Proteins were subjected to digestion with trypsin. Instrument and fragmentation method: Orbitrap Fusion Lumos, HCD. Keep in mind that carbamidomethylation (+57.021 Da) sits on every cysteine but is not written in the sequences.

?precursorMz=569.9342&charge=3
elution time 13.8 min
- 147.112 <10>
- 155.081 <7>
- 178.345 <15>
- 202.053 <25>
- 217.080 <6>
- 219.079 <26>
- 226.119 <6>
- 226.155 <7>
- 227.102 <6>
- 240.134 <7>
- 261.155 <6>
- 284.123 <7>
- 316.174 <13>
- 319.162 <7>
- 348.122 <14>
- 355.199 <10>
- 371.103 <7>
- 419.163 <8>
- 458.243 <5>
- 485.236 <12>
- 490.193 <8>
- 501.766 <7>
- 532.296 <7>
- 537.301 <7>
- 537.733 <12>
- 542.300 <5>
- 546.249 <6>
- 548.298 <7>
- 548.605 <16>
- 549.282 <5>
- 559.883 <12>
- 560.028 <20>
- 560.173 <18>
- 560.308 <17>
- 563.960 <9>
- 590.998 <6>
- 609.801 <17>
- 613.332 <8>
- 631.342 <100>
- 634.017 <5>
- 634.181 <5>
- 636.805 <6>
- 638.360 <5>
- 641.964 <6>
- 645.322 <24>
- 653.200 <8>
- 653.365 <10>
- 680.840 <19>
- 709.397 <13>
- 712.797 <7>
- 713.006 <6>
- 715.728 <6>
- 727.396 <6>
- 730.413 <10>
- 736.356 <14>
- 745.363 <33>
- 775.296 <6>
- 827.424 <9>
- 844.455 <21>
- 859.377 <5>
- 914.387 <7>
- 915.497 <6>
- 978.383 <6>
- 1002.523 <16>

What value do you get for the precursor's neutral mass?
That works out to 1706.781 Da: (m/z − 1.00728) × 3.

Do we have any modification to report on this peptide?
Yes, specifically oxidation on M2.

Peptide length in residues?
A total of 17 residues.

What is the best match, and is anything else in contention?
{"AM[Oxidation]EAASESANVPSKGDK": "99%"}

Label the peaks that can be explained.
y1+ at 147.112, b2-CH4SO+ at 155.081, SE internal at 217.080, b2+ at 219.079, b3-CH4SO+ at 284.123, y6++ at 316.174, y3+ at 319.162, b3+ at 348.122, b4+ at 419.163, y9++ at 458.243, PSKGD internal at 485.236, b5+ at 490.193, y10++ at 501.766, p-CH4SO+++ at 548.605, y12++ at 609.801, y6-H2O+ at 613.332, y6+ at 631.342, y13-NH3++ at 636.805, y13++ at 645.322, y14++ at 680.840, y7+ at 730.413, y15-H2O++ at 736.356, y15++ at 745.363, b8-H2O+ at 775.296, y8-NH3+ at 827.424, y8+ at 844.455, b10-CH4SO+ at 914.387, y9+ at 915.497, b10+ at 978.383, y10+ at 1002.523